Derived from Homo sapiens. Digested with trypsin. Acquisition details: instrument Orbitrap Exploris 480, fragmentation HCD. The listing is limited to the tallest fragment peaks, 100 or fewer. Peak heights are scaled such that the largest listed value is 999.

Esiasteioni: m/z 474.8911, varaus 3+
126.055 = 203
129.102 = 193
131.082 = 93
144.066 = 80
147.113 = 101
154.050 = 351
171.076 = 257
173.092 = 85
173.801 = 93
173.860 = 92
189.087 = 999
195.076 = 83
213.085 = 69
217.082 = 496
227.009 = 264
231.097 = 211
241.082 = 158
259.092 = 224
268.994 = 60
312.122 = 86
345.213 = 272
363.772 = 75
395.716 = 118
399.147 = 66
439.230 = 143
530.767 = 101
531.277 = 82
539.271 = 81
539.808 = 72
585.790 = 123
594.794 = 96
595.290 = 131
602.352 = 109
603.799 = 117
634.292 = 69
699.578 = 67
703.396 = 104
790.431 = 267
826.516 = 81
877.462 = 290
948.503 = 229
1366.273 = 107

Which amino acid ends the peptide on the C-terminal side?
Lysine (K).

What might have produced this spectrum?
SEEEASSTEKPTK (99%)

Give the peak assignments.
147.113 y1, 345.213 y3, 602.352 y5, 703.396 y6, 790.431 y7, 395.716 y7^2, 877.462 y8, 439.230 y8^2, 948.503 y9, 539.271 y10^2, 603.799 y11^2, 217.082 b2, 129.102 y1-18, 530.767 y10-17^2, 594.794 y11-18^2, 595.290 y11-17^2, 189.087 a2, 213.085 internal TE-18, 231.097 internal TE, 241.082 internal EE-18, 259.092 internal EE